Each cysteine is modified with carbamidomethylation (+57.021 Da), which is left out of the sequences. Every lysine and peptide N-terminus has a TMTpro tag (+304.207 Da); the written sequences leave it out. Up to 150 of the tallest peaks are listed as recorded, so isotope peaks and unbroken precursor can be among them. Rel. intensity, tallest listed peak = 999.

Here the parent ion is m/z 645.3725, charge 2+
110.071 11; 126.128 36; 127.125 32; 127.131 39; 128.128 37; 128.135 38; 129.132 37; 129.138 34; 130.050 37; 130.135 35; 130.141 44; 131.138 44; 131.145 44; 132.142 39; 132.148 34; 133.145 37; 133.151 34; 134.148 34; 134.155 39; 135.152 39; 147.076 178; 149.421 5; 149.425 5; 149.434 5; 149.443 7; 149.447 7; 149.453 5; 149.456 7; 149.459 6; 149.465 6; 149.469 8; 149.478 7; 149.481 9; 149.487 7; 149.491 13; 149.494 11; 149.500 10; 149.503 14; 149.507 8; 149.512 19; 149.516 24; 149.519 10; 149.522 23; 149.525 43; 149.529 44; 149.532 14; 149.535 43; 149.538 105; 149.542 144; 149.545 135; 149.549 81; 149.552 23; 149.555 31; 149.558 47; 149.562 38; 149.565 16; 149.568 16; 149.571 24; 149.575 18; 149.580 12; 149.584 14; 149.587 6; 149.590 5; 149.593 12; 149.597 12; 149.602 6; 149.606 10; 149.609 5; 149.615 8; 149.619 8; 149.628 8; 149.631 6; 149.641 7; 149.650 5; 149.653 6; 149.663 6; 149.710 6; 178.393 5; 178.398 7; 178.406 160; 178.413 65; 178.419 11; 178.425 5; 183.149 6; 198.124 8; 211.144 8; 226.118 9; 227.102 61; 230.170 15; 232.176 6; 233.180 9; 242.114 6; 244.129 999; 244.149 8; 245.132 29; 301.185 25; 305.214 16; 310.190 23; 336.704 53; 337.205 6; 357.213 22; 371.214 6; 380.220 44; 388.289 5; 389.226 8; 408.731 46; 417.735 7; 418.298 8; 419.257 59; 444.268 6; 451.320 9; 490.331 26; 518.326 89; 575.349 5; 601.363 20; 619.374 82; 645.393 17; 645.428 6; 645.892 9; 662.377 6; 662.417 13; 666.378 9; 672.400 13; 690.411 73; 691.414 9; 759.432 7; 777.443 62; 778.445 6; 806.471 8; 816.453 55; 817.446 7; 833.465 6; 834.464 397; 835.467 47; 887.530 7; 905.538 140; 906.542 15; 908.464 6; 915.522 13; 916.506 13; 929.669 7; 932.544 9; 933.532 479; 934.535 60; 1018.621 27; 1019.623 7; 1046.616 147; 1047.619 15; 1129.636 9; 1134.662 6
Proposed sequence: NVTASGVIPQ
Reliability: very high, 99%
Other possibilities: none found
Molecular formula: C50[13C]7H97N13[15N]2O18; Theoretical neutral mass: 1288.7312 Da; Precursor error: -0.5 ppm; Share of listed intensity explained: 67%; Backbone bonds with an ion: 9 of 9; Source protein: Propionyl-CoA carboxylase beta chain, mitochondrial (PCCB, P05166); Location: 183-192; Residues the ladder does not order: none
What each peak is:
ion	m/z
reporter	126.128
reporter	127.125
reporter	127.131
reporter	128.128
reporter	128.135
reporter	129.132
reporter	129.138
reporter	130.135
reporter	130.141
reporter	131.138
reporter	131.145
reporter	132.142
reporter	132.148
reporter	133.145
reporter	133.151
reporter	134.148
reporter	134.155
reporter	135.152
y1+	147.076
int(IP-CO)	183.149
int(IP)	211.144
y2-H2O+	226.118
y2-NH3+	227.102
y2+	244.129
y2+ 13C	245.132
cleaved tag	305.214
y3+	357.213
b1+	419.257
a2+	490.331
b2+	518.326
b3-H2O+	601.363
b3+	619.374
a4+	662.417
b4-H2O+	672.400
b4+	690.411
b4+ 13C	691.414
b5-H2O+	759.432
b5+	777.443
b5+ 13C	778.445
a6+	806.471
b6-H2O+	816.453
b6-NH3+	817.446
b6+	834.464
b6+ 13C	835.467
a7+	905.538
a7+ 13C	906.542
b7-H2O+	915.522
b7-NH3+	916.506
b7+	933.532
b7+ 13C	934.535
a8+	1018.621
a8+ 13C	1019.623
b8+	1046.616
b8+ 13C	1047.619

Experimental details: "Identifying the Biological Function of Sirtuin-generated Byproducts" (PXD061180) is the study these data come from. Species sampled: Homo sapiens. Sample conditions: strain: HCT116; material: cell lysate; extract: soluble fraction after 48-58 °C heat gradient; multiplexed treatments: water control, O-acetyl-ADP-ribose, ADP-ribose, nicotinamide, NAD, AMP (1 mM each). Proteolysis was carried out with trypsin. Instrument: Orbitrap Fusion Lumos, HCD.